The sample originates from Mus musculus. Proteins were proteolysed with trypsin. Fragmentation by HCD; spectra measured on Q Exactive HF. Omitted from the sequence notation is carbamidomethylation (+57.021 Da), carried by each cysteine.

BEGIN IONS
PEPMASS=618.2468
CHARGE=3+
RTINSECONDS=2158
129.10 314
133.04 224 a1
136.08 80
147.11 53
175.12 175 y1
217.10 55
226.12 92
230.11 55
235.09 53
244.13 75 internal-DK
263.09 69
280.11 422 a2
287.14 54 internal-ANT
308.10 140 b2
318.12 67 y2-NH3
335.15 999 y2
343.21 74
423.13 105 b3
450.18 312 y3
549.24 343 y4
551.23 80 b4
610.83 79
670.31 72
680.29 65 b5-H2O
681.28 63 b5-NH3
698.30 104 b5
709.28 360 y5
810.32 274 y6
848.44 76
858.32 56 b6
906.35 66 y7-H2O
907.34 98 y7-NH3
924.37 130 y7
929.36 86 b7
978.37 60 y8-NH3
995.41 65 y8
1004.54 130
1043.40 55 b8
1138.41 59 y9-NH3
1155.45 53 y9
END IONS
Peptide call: CFDKFCANTCVDCR
ID confidence: 99%
Alternatives: -
Formula: C74H113N23O25S4
Mass error: +1.3 ppm
Bonds covered: 12 of 13
Source protein: Four and a half LIM domains protein 1 (Fhl1, P97447)
Protein positions: 31-44
Taxon: Mus musculus
Measured neutral mass: 1851.719 Da
Residues whose order the peaks leave open: C1-F2